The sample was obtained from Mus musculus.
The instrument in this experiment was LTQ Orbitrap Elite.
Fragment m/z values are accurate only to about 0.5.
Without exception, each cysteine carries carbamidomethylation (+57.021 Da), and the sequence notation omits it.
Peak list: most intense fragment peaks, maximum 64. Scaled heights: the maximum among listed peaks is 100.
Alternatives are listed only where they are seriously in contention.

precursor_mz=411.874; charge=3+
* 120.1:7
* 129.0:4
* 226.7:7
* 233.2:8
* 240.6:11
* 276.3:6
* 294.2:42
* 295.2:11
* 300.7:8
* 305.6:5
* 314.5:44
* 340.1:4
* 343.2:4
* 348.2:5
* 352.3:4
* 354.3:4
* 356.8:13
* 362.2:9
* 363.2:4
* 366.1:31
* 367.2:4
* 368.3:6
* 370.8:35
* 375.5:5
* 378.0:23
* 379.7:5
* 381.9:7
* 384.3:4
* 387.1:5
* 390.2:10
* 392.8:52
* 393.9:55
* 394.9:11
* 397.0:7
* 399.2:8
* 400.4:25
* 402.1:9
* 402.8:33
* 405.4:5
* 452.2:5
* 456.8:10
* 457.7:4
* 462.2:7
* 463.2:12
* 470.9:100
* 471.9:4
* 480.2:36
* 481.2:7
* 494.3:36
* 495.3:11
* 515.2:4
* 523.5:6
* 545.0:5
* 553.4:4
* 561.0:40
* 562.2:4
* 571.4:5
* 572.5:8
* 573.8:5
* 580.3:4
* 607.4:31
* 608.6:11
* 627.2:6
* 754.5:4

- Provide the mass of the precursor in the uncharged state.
  1232.600 Da, i.e. (m/z − 1.00728) × 3.

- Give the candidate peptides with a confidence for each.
  #1 LRQT[Phospho]FLTM[Oxidation]K - 0.95

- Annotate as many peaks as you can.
  120.1 imm(F)
294.2 y2
470.9 b7^2
561.0 y8^2

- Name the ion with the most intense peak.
  The peak at m/z 470.9 is b7^2: the first 7 residues (LRQTFLT), charge 2+.